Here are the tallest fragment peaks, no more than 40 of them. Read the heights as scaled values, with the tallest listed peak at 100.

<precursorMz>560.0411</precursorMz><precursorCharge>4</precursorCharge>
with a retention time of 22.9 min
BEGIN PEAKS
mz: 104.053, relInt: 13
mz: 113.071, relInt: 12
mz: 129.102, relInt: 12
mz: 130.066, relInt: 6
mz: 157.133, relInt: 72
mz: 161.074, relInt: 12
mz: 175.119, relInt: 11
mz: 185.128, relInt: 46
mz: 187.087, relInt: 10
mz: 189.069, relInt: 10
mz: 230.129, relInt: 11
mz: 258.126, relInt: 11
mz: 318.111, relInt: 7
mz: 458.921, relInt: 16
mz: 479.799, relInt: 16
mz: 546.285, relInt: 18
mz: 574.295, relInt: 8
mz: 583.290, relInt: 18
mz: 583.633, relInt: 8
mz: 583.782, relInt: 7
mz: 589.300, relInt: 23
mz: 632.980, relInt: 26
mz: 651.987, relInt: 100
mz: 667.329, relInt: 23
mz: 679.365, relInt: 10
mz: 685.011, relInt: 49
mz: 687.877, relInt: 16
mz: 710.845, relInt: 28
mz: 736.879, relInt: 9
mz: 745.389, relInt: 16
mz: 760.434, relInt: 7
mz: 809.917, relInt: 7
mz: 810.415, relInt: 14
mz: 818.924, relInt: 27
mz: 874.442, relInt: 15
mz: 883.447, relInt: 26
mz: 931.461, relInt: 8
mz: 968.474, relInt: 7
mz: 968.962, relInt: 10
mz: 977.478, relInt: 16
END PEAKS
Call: ALVGMEFDTAEDRETIRKR 0.99
Mods: none
Elemental formula: C94H157N29O32S
Calculated monoisotopic mass: 2236.1270 Da
Precursor error: +3.7 ppm
Share of listed intensity explained: 80%
Organism: Akkermansia muciniphila
Fragment assignments:
imm(M)	104.053
a2	157.133
GM-CO internal	161.074
y1	175.119
b2	185.128
GM internal	189.069
GME internal	318.111
y11³⁺	458.921
y7²⁺	479.799
y13³⁺	546.285
b6-H2O	583.290
y14³⁺	589.300
y15³⁺	632.980
y16³⁺	651.987
y11-NH3²⁺	679.365
y17³⁺	685.011
y11²⁺	687.877
y12-NH3²⁺	736.879
y12²⁺	745.389
y13-H2O²⁺	809.917
y13-NH3²⁺	810.415
y13²⁺	818.924
y14-H2O²⁺	874.442
y14²⁺	883.447
y16-H2O²⁺	968.474
y16-NH3²⁺	968.962
y16²⁺	977.478

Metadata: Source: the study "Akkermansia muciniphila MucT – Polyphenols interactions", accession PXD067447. The sample was sourced from Akkermansia muciniphila ATCC BAA-835. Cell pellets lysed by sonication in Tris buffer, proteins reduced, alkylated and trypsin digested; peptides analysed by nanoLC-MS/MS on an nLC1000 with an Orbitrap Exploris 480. Protein digestion was performed with trypsin. These are HCD spectra acquired on Orbitrap Exploris 480.